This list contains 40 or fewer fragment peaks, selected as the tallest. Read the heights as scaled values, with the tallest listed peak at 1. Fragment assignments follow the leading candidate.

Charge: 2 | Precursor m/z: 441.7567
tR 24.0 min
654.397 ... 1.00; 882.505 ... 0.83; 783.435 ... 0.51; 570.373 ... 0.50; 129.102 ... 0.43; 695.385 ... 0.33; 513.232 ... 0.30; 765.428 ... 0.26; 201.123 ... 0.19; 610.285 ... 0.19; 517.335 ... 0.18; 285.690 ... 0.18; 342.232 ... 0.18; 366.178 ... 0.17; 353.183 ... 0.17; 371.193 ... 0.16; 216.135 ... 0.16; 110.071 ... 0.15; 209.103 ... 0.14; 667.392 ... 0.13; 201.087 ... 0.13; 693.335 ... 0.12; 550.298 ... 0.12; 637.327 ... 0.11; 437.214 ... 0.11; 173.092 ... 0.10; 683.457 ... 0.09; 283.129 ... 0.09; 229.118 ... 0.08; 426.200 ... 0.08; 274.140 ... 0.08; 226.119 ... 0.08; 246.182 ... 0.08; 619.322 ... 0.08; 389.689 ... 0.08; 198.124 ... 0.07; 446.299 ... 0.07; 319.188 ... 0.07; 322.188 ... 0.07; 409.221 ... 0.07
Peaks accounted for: 246.18 (y2), 446.30 (y4), 517.34 (y5), 654.40 (y6), 783.44 (y7), 229.12 (b2), 366.18 (b3), 437.21 (b4), 550.30 (b5), 637.33 (b6), 765.43 (b7), 319.19 (y6-NH3 2+), 619.32 (b6-H2O), 201.12 (a2), 409.22 (a4), 882.51 (precursor), 198.12 (int(SK-H2O)), 209.10 (int(HA)), 216.14 (int(SK)), 322.19 (int(HAL)), 110.07 (H immonium)
Possible peptides:
- VEHALSKV (firm)
Modifications: none
Theoretical neutral mass: 881.4971 Da
Mass error: +2.0 ppm
Backbone bonds with an ion: 7 of 7
From protein: Staphylococcal nuclease domain-containing protein 1 (SND1, Q7KZF4)
Species: Homo sapiens

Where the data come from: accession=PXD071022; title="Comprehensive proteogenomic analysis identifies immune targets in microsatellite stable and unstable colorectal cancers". Species of origin: Homo sapiens. Sample conditions: material: primary tumor tissue (large intestine); clinical group: mucinous adenocarcinoma; extract: HLA class I peptides (W6/32 immunoprecipitation). The spectra come from peptides that were not subjected to protease digestion. The data come from Orbitrap Ascend.